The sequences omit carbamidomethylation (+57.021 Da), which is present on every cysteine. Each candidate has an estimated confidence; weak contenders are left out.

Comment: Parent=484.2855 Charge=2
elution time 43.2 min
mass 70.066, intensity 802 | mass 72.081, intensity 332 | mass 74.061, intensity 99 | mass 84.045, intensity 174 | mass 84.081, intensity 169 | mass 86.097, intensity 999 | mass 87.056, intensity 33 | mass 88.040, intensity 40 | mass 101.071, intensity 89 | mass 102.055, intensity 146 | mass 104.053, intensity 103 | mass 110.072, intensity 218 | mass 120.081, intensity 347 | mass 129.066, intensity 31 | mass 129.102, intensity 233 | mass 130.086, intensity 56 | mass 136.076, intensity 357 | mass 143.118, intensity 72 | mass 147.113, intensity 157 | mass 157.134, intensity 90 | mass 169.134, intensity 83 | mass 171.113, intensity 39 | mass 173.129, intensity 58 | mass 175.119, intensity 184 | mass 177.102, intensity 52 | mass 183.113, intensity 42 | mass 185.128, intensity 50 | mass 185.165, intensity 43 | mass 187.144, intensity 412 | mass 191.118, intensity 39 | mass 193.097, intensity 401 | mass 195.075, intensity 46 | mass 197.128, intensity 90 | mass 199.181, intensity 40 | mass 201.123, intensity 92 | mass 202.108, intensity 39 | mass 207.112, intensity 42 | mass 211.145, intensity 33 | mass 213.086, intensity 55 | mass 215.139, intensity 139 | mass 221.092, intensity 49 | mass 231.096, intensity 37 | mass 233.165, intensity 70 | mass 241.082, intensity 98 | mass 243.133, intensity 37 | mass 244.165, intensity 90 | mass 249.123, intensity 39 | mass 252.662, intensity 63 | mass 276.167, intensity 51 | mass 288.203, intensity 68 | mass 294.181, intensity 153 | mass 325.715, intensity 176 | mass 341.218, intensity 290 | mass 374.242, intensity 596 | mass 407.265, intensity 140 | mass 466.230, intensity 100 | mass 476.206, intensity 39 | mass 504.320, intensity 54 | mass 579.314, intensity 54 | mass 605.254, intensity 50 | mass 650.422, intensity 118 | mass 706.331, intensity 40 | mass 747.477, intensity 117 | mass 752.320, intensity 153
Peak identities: [(147.113, "y1+"), (244.165, "y2+"), (341.218, "y3+"), (650.422, "y6+"), (325.715, "y6++"), (747.477, "y7+"), (374.242, "y7++"), (221.092, "b2+"), (129.102, "y1-H2O+"), (130.086, "y1-NH3+"), (193.097, "a2+"), (169.134, "int(PV-CO)"), (197.128, "int(PV)"), (211.145, "int(IP)"), (294.181, "int(PPV)"), (407.265, "int(PPVI)"), (504.320, "int(PPVIP)"), (70.066, "immonium P"), (72.081, "immonium V"), (84.081, "immonium K-NH3"), (86.097, "immonium L/I"), (136.076, "immonium Y")]
ID: GYPPVIPPK, probability 98%
Chemical formula: C48H74N10O11
Calculated monoisotopic mass: 966.5539 Da
Precursor mass error: +2.7 ppm
Matched intensity: 60%
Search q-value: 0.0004
Taxon: Giardia intestinalis
Residues whose order the peaks leave open: G1-Y2, P4-I6

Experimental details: Organism of origin: Giardia lamblia ATCC 50803. Proteomic comparison of two UV-mutagenesis-derived, in vitro selected metronidazole-resistant Giardia intestinalis lines (M1, M2) and a spontaneous sensitive revertant (M1NR) with their parental line WB-C6, to find changes underlying metronidazole resistance. Four replicates per line were grown without metronidazole; M1 was also grown with 20 µM metronidazole. Experimental condition: material: trophozoite cells; medium: TYI-S-33; strain: WB-C6; genotype: parental, metronidazole sensitive. Enzyme: trypsin. Spectra were acquired by HCD fragmentation; the instrument was Q Exactive Plus.